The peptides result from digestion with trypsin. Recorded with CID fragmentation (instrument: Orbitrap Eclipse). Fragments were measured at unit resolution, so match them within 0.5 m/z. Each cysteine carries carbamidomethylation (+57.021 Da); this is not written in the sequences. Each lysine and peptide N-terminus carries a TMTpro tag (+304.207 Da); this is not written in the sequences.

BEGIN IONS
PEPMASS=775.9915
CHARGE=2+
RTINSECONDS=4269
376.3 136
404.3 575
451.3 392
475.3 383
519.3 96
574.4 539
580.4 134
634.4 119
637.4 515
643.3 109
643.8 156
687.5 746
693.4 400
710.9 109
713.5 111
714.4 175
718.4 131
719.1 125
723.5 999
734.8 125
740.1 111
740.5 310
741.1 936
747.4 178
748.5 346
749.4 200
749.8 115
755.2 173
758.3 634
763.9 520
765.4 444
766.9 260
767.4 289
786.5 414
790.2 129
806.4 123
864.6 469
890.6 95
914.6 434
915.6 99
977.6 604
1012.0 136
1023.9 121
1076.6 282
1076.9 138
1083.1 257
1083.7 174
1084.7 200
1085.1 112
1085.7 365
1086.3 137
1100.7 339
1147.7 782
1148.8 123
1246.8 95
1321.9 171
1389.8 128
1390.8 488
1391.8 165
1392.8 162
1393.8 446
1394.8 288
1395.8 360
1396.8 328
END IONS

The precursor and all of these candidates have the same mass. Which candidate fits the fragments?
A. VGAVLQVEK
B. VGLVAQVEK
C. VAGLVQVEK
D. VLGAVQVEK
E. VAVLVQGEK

Which one? E, VAVLVQGEK. Matching the b and y ions to the spectrum gives 6 for A, 7 for B, 8 for C, 7 for D and 15 for E.

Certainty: very strong
Annotation: 1147.7 (y8) | 687.5 (b4) | 977.6 (y6) | 404.3 (b1) | 574.4 (b3) | 637.4 (y3) | 864.6 (y5) | 765.4 (y4) | 914.6 (b6) | 786.5 (b5) | 451.3 (y1) | 475.3 (b2) | 1100.7 (b8) | 1076.6 (y7) | 766.9 (parent-H2O(2+)) | 1083.7 (b8-NH3) | 376.3 (a1) | 580.4 (y2) | 1148.8 (y8 isotope) | 915.6 (b6 isotope)